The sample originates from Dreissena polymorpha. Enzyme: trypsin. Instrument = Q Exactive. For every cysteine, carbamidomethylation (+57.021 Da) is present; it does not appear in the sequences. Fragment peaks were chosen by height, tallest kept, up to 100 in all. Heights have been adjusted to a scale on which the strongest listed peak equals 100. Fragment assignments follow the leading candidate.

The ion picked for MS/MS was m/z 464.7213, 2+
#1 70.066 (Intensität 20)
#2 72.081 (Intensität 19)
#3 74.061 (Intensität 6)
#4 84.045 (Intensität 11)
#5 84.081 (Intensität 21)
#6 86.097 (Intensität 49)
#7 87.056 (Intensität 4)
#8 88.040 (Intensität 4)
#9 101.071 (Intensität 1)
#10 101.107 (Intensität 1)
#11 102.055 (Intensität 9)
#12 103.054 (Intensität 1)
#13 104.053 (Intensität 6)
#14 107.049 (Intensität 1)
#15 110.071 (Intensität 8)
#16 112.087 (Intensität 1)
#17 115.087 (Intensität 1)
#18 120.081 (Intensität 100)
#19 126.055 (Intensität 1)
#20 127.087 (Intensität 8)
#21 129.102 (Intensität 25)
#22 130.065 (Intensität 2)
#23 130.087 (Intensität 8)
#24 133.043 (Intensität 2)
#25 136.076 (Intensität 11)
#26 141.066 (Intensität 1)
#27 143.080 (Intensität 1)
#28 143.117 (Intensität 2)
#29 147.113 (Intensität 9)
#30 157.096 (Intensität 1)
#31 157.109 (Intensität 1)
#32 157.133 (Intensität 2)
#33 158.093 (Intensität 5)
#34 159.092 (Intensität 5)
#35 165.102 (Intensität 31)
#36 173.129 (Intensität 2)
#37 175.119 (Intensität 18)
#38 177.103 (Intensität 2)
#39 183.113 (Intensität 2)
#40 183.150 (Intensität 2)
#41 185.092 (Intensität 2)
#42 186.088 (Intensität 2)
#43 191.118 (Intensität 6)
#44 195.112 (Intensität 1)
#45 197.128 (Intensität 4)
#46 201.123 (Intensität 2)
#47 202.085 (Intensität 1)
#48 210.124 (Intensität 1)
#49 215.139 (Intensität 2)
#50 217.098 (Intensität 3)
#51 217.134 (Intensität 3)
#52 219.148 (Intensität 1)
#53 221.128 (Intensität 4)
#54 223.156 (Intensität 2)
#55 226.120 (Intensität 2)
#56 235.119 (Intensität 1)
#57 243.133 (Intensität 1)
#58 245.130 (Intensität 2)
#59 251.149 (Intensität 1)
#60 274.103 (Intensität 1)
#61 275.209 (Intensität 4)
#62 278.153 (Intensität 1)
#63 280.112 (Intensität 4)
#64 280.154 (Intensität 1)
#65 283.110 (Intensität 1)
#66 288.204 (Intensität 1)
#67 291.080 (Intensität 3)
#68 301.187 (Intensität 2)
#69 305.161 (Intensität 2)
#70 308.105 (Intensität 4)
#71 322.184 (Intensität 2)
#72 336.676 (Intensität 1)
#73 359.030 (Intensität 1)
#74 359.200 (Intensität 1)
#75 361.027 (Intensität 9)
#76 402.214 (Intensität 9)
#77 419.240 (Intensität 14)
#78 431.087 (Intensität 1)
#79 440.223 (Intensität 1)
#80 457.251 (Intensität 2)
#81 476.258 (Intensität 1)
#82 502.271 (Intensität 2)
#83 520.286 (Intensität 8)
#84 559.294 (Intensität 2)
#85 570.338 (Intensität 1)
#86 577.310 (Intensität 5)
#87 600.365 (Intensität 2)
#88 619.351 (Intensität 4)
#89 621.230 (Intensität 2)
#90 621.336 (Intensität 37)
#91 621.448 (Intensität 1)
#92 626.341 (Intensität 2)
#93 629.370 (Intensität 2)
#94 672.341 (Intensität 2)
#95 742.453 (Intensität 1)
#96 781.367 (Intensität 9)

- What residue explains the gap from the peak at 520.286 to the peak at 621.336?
  The gap amounts to 101.050; the matching residue is threonine (T) at residue mass 101.048.

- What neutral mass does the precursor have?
  927.428 Da, where the mass equals 2 times (m/z − 1.00728).

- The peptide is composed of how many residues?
  Length: 7 residues.

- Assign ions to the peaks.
  y1 175.119; y2 322.184; y3 419.240; y4 520.286; y5 621.336; y6 781.367; b2 308.105; y1-H2O 157.109; y1-NH3 158.093; y2-NH3 305.161; y3-NH3 402.214; a2 280.112; immonium P 70.066; immonium T 74.061; immonium R-NH3 112.087; immonium F 120.081; immonium C(cam) 133.043

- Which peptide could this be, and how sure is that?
  FCTTPFR (confidence 99%)